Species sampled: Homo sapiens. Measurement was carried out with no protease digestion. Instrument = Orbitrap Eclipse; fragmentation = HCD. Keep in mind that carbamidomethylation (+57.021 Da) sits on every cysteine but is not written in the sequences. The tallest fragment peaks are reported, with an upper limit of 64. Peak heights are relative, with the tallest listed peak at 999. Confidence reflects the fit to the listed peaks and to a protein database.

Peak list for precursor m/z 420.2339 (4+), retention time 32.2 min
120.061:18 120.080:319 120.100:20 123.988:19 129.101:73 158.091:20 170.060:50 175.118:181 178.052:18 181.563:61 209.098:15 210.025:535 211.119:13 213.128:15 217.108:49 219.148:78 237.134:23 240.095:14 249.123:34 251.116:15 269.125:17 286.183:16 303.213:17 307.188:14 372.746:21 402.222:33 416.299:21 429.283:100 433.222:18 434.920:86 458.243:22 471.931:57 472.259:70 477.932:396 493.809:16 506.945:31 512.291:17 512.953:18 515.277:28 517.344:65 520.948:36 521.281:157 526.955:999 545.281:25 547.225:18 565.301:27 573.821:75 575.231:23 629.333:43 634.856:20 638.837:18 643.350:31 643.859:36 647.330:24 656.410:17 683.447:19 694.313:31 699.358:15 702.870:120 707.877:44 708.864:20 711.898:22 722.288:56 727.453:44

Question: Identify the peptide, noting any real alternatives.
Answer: VFERCELARTLKR - 99%

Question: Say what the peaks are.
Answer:
- 120.08: imm. F
- 158.09: y1-NH3
- 175.12: y1
- 219.15: a2
- 286.18: y2-NH3
- 303.21: y2
- 372.75: y6++
- 416.30: y3
- 429.28: y7++
- 433.22: internal FER
- 434.92: y10+++
- 477.93: y11+++
- 493.81: y8++
- 517.34: y4
- 526.96: y12+++
- 565.30: y9-NH3++
- 573.82: y9++
- 643.35: y10-NH3++
- 656.41: y5-NH3
- 707.88: y11-NH3++
- 727.45: y6-NH3